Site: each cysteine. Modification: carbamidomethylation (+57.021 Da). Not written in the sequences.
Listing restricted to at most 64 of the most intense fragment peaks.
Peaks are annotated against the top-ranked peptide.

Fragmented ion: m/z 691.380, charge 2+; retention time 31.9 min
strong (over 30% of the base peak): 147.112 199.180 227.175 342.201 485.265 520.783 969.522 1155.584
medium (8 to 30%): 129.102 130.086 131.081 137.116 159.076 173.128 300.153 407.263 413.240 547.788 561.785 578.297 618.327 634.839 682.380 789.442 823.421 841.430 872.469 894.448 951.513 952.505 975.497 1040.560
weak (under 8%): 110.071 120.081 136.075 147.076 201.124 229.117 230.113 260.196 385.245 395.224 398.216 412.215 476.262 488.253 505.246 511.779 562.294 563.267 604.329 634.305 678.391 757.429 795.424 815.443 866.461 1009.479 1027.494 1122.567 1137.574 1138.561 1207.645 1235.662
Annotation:
147.112: y1+ +K
260.196: y2+ +I
407.263: y3+ +F
678.391: y5+ +RD
815.443: y6+ +H
872.469: y7+ +G
969.522: y8+ +P
485.265: y8++
1040.560: y9+ +A
520.783: y9++
1155.584: y10+ +D
578.297: y10++
634.839: y11++ +I
227.175: b2+ +II
342.201: b3+ +D
413.240: b4+ +A
975.497: b9+
488.253: b9++
1122.567: b10+ +F
561.785: b10++
618.327: b11++ +I
129.102: y1-H2O+
130.086: y1-NH3+
951.513: y8-H2O+
952.505: y8-NH3+
476.262: y8-H2O++
511.779: y9-H2O++
1137.574: y10-H2O+
1138.561: y10-NH3+
395.224: b4-H2O+
199.180: a2+
385.245: a4+
682.380: parent-H2O++
201.124: int(ID-CO)
229.117: int(ID)
300.153: int(IDA)
563.267: int(PGHRD)
110.071: immonium H
120.081: immonium F
Matches: {"IIDAPGHRDFIK": "99%"}
Backbone bonds with an ion: 10 of 11
Order taken from the database: R8-D9

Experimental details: The sample was prepared from Homo sapiens. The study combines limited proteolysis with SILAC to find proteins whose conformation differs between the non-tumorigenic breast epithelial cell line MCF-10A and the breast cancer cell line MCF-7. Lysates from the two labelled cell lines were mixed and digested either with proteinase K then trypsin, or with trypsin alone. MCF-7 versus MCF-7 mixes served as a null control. Conditions of this sample: material: cell lysate; method: SILAC, Q Exactive; silac pair: MCF-10A vs MCF-7. The technique used to fragment the peptides was HCD.